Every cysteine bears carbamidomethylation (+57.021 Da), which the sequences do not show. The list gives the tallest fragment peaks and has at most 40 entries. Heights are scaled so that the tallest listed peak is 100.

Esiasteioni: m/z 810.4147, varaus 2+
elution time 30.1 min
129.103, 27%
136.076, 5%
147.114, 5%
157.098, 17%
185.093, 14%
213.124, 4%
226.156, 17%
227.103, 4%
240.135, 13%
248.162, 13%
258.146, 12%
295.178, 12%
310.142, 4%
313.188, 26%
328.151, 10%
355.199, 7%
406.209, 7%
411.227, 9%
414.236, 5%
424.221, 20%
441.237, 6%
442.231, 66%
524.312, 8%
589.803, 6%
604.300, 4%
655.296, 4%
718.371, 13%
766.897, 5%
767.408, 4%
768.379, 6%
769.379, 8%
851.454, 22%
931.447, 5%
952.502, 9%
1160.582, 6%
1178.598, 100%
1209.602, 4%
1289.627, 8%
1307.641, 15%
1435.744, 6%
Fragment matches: [(129.103, "y1-H2O"), (136.076, "imm(Y)"), (147.114, "y1"), (157.098, "a2"), (185.093, "b2"), (226.156, "internal PK"), (227.103, "internal EP"), (240.135, "internal KE-H2O"), (248.162, "y2"), (258.146, "internal KE"), (295.178, "b3-H2O"), (310.142, "internal PET-H2O"), (313.188, "b3"), (328.151, "internal PET"), (355.199, "internal PKE"), (411.227, "y3"), (414.236, "a4"), (424.221, "b4-H2O"), (441.237, "internal PTEL"), (442.231, "b4"), (524.312, "y4"), (589.803, "y10^2"), (604.300, "internal PTELY"), (655.296, "internal PETPTE"), (718.371, "y12^2"), (766.897, "y13^2"), (769.379, "b7"), (851.454, "y7"), (952.502, "y8"), (1160.582, "y10-H2O"), (1178.598, "y10"), (1209.602, "b11"), (1289.627, "y11-H2O"), (1307.641, "y11"), (1435.744, "y12")]
Assignment: SPKEPETPTELYTK - 0.99
PTMs: none | Elemental formula: C72H114N16O26 | Theoretical neutral mass: 1618.8090 Da | Precursor error: +3.6 ppm | Intensity explained: 95% | Bond coverage: 10 of 13 | From protein: Filensin (BFSP1, Q12934) | Position in protein: 454-467 | Taxon: Homo sapiens | Observed mass: 1618.815 Da | Order not fixed by the main ion series: P5-E6, P8-E10

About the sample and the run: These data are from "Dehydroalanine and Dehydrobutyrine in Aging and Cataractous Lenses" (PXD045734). Source organism: Homo sapiens. Recorded for this sample: material: lens fiber cells; extract: urea-insoluble fraction; lens region: inner nucleus. Digestion of the proteins employed trypsin. Fragmentation was carried out by HCD, with Q Exactive as the instrument.